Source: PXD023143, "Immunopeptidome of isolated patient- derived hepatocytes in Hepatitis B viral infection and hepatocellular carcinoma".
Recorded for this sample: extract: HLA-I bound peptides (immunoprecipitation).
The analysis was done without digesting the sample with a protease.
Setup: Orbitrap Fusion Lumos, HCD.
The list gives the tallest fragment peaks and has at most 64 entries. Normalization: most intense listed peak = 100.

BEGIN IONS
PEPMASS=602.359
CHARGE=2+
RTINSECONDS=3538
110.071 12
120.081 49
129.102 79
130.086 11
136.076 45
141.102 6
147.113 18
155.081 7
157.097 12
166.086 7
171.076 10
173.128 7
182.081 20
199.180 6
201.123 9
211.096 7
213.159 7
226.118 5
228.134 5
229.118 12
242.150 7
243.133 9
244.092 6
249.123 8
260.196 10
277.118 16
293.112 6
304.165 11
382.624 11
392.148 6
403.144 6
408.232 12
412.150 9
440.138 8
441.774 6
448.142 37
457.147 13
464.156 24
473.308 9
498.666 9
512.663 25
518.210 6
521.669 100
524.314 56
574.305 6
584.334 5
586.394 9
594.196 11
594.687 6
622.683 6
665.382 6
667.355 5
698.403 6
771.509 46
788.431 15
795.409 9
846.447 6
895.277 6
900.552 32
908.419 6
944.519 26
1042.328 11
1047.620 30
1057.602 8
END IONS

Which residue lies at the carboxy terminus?
Lysine, i.e. K.

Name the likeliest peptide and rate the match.
GVFEGKLNVIK
Probability: 0.99

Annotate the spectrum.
[(129.102, "a2"), (524.314, "y9^2"), (120.081, "F immonium"), (771.509, "y7"), (900.552, "y8"), (1047.620, "y9"), (944.519, "b9"), (147.113, "y1"), (277.118, "int FE"), (157.097, "b2"), (130.086, "y1-NH3"), (304.165, "b3"), (260.196, "y2"), (473.308, "y4"), (586.394, "y5"), (249.123, "int FE-CO"), (1057.602, "b10"), (213.159, "int VI"), (441.774, "y8-H2O^2"), (228.134, "int LN")]

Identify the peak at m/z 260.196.
m/z 260.196 = y2; the last 2 residues (IK), charge 1+.

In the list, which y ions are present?
y1, y2, y4, y5, y7, y8 and y9.